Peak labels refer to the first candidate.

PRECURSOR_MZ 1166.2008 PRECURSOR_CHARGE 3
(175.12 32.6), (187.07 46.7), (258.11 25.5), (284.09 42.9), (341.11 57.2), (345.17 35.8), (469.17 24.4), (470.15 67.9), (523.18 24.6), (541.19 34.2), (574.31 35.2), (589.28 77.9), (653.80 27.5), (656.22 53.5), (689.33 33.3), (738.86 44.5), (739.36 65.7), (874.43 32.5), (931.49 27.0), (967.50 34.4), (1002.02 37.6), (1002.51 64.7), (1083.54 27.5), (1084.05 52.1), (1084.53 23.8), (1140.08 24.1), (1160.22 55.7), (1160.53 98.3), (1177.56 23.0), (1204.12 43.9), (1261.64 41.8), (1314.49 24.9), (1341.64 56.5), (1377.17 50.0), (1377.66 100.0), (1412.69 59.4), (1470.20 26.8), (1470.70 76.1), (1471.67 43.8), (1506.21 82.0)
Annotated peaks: 175.12: y1+; 574.31: y4+; 689.33: y5+; 345.17: y5++; 1177.56: y9+; 589.28: y9++; 653.80: y10++; 738.86: y12++; 874.43: y15++; 1002.02: y18++; 1083.54: y19++; 1140.08: y20++; 1204.12: y21++; 1261.64: y22++; 1341.64: y23++; 1377.17: y24++; 1412.69: y25++; 1470.20: y26++; 284.09: b3-NH3+; 341.11: b4-NH3+; 469.17: b5-H2O+; 470.15: b5-NH3+; 541.19: b6-NH3+; 656.22: b7-NH3+; 1314.49: b13-NH3+; 1160.22: parent-H2O+++; 1160.53: parent-NH3+++; 187.07: internal GE; 258.11: internal GEA; 739.36: y12++ isotope; 1002.51: y18++ isotope; 1084.05: y19++ isotope; 1377.66: y24++ isotope; 1470.70: y26++ isotope
Assignment: QGDGEADAAC(+57.02)DQLYAALSAIGLEPLYDDRNER
Match probability: 99%
Modified residues: carbamidomethylation on C10
Molecular formula: C146H226N42O56S
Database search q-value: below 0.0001
Protein: Proline--tRNA ligase (proS, Q5LUD3)
Residues: 356-387
Protein's organism: Ruegeria pomeroyi
Neutral mass: 3495.581 Da

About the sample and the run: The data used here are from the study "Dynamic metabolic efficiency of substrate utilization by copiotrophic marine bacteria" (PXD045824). The study covers Alteromonas macleodii and Ruegeria pomeroyi DSS-3. Recorded for this sample: strain: DSS-3; material: cells; medium: acetate. Proteolytic enzyme: trypsin. Mass spectrometer used: Orbitrap Fusion.